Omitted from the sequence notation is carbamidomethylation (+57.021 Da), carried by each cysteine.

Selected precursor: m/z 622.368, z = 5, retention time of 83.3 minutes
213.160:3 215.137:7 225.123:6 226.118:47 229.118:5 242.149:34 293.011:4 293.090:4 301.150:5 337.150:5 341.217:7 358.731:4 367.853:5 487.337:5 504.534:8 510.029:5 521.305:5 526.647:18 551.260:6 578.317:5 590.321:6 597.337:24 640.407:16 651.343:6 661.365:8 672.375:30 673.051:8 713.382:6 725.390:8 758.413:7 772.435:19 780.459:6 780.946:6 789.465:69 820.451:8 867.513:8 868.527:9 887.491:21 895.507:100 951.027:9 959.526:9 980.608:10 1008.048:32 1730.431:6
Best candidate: LQVLGKDLLLPQPDLRYLFLNGNKLAR
Probability correct: 90%
Modified residues: none | Matched intensity: 73% | Bonds covered: 10 of 26 | From protein: Leucine-rich alpha-2-glycoprotein (LRG1, P02750) | Location: 224-250 | Species: Homo sapiens | Observed mass: 3106.804 Da
Ion assignments: 213.160: internal VL, 225.123: b2-NH3, 226.118: internal PQ, 229.118: internal DL, 242.149: b2, 301.150: internal GKD, 341.217: b3, 487.337: y4, 526.647: y13+++, 597.337: y15+++, 672.375: y17+++, 758.413: internal PDLRYL, 772.435: y7, 780.946: y13-NH3++, 789.465: y13++, 867.513: b8, 895.507: y15++, 951.027: y16-NH3++, 959.526: y16++, 980.608: b9, 1008.048: y17++

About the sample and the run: Material from Homo sapiens was analysed. Recorded for this sample: material: urine; method: MStern blot, Q Exactive, 75 min gradient, DDA. The protease here was trypsin. Acquired with HCD fragmentation.